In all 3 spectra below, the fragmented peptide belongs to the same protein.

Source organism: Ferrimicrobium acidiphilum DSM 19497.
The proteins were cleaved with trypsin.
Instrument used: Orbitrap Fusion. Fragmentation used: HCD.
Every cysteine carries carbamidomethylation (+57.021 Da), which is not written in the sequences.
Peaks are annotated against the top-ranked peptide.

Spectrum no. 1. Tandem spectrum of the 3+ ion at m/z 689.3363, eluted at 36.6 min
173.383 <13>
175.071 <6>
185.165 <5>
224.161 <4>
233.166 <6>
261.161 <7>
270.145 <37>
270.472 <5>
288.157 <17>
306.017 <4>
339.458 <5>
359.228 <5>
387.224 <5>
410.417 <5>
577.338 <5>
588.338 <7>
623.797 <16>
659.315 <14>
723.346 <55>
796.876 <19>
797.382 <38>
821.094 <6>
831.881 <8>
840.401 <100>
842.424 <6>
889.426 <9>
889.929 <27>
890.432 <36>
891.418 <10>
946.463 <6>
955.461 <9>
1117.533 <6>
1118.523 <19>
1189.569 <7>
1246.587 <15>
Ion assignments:
588.338,y6
955.461,y9
1118.523,y10
1189.569,y11
1246.587,y12
623.797,y12^2
659.315,y13^2
723.346,y15^2
796.876,y16^2
840.401,y17^2
889.929,y18^2
175.071,b2
288.157,b3
387.224,b4
946.463,b20^2
831.881,y17-NH3^2
270.145,b3-H2O
359.228,a4
890.432,y18^2 M+1
Plausible peptides:
  SSLVSFAGAGAYDHDLSAAAR: 0.99

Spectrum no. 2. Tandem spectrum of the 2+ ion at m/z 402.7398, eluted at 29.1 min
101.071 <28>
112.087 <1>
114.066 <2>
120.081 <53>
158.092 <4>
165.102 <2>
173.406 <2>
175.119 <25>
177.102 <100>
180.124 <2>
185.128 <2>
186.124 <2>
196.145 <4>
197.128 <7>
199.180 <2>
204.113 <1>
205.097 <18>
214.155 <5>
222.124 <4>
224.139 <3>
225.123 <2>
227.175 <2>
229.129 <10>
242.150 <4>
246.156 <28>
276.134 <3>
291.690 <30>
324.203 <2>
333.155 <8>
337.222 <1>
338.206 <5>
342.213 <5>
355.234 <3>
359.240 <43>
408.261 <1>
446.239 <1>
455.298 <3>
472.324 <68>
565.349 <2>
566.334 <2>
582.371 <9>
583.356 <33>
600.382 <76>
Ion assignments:
175.119,y1
246.156,y2
359.240,y3
472.324,y4
600.382,y5
205.097,b2
333.155,b3
446.239,b4
158.092,y1-NH3
229.129,y2-NH3
342.213,y3-NH3
455.298,y4-NH3
583.356,y5-NH3
177.102,a2
185.128,LA internal
199.180,LL-CO internal
214.155,QL-CO internal
227.175,LL internal
242.150,QL internal
276.134,FQ internal
355.234,QLL internal
101.071,Q immonium
112.087,R-NH3 immonium
120.081,F immonium
Plausible peptides:
  GFQLLAR: 0.99

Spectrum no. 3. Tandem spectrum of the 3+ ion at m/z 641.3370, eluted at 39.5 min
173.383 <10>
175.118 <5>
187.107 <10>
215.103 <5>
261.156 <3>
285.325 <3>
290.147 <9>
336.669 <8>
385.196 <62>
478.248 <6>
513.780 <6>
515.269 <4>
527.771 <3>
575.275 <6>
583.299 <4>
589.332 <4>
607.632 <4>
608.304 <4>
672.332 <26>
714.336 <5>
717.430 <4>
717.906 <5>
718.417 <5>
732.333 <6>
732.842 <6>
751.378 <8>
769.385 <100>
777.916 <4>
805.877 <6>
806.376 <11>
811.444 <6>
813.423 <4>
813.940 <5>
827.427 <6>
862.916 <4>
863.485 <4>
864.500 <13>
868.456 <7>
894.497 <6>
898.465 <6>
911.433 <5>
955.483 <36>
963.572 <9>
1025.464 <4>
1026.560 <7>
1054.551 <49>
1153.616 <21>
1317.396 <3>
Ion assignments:
175.118,y1
290.147,y2
575.275,y5
672.332,y6
336.669,y6^2
769.385,y7
385.196,y7^2
868.456,y8
714.336,b6
827.427,b7
898.465,b8
955.483,b9
478.248,b9^2
1054.551,b10
527.771,b10^2
1153.616,b11
751.378,y7-H2O
1026.560,a10
Plausible peptides:
  MLQHGFLAGVVPPGLDDR: 0.99

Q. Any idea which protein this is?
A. Putative glycine dehydrogenase (Decarboxylating) subunit 1 (gcvPA, A0A0D8FYA5).

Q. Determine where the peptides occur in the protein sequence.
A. SSLVSFAGAGAYDHDLSAAAR (68-88), GFQLLAR (350-356), MLQHGFLAGVVPPGLDDR (400-417).

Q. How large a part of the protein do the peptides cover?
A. Of 443 residues, they cover 46 (10%).